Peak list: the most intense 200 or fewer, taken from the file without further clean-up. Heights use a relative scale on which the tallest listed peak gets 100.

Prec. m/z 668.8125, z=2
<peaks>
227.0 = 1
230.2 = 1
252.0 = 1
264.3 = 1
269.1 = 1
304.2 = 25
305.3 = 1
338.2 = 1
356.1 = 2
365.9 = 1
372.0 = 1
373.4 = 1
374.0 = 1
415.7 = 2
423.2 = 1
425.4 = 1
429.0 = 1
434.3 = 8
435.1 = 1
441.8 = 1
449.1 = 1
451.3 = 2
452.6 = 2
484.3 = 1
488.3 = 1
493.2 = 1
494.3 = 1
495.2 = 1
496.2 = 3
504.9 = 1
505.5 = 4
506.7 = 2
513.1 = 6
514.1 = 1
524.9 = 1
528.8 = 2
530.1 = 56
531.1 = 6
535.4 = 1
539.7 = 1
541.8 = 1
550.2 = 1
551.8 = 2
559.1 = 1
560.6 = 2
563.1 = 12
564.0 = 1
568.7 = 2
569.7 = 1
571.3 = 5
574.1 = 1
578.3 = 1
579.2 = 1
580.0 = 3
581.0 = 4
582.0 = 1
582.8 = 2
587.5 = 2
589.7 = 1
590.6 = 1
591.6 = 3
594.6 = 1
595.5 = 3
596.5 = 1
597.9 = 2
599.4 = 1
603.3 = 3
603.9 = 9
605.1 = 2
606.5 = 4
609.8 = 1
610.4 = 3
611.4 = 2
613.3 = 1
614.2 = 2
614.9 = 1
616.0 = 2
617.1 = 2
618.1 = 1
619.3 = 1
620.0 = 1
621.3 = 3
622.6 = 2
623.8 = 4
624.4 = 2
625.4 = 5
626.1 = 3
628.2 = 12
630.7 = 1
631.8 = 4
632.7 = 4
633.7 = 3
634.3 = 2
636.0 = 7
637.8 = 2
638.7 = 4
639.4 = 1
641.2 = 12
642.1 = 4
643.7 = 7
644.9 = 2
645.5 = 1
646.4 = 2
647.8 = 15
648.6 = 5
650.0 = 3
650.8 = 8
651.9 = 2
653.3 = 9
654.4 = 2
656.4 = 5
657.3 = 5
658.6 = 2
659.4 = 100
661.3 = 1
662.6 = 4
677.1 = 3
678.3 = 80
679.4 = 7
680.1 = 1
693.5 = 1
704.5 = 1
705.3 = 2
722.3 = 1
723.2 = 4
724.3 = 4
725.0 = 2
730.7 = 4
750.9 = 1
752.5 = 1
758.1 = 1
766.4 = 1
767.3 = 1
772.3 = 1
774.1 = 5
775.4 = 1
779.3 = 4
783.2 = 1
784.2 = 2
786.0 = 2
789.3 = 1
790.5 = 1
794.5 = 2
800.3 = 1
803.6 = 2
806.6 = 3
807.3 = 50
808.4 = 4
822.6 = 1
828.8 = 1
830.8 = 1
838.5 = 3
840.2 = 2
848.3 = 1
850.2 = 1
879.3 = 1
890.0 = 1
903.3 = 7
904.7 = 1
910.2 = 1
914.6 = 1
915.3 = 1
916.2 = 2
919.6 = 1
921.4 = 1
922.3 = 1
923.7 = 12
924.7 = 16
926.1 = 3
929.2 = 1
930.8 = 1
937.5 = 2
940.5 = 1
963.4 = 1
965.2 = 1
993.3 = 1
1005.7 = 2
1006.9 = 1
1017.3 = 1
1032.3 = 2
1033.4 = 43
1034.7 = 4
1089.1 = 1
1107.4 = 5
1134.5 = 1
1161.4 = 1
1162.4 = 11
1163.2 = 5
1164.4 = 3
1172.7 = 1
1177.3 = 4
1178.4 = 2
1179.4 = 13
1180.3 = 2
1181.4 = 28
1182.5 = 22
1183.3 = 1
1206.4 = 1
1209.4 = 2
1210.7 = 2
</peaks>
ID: [+304.2071]-EEDEPEER, 98%
Theoretical neutral mass: 1335.6115 Da
Cleavages seen: 6 of 7
Source protein: Heterogeneous nuclear ribonucleoprotein U-like protein 2 (HNRNPUL2, Q1KMD3)
Species: Homo sapiens
Measured neutral mass: 1335.610 Da
Interpreted peaks: y2 304.2, y4 530.1, y5 659.4, y6 774.1, y7 903.3, b1 434.3, b2 563.1, b3 678.3, b4 807.3, b6 1033.4, b7 1162.4, y5-H2O 641.2, b1 M+1 435.1, y4 M+1 531.1, b2 M+1 564.0, b3 M+1 679.4, b4 M+1 808.4, b7 M+1 1163.2

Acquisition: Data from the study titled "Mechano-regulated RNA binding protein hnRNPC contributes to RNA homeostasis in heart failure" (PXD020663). Species of origin: Homo sapiens. Proteins were cut into peptides with trypsin. The measurements used Orbitrap Fusion Lumos as the mass spectrometer and CID for fragmentation. Fragment tolerance: 0.5 m/z.